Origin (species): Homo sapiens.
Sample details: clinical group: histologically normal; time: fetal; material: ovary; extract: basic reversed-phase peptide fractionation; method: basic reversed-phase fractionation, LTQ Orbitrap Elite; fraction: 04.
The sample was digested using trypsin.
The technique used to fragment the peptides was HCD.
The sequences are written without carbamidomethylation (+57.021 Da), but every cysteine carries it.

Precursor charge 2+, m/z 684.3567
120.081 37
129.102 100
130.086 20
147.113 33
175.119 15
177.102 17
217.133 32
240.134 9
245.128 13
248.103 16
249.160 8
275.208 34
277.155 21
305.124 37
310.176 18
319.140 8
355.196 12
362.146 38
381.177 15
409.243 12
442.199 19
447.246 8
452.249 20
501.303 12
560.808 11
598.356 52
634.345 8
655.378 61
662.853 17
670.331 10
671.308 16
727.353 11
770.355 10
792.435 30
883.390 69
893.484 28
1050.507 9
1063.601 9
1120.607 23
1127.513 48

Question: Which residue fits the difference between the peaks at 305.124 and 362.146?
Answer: Observed 57.022, residue mass 57.021, matched to glycine (G).

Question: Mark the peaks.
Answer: y1 (147.113); y2 (275.208); y4 (501.303); y5 (598.356); y6 (655.378); y7 (792.435); y8 (893.484); y8++ (447.246); y11 (1120.607); y11++ (560.808); y12++ (634.345); b2 (248.103); b3 (305.124); b4 (362.146); b8 (770.355); y1-H2O (129.102); y1-NH3 (130.086); internal PEK (355.196); internal GPPE (381.177); internal PPEK (452.249); imm F (120.081)

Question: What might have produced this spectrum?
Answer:
1. [Carbamyl]-GFGGITHGPPEKK (confident)

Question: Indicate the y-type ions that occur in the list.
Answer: y1, y2, y4, y5, y6, y7, y8, y11 and y12.

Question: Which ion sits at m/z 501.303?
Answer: Assignment for m/z 501.303: y4, i.e. the last 4 residues (PEKK), charge 1+.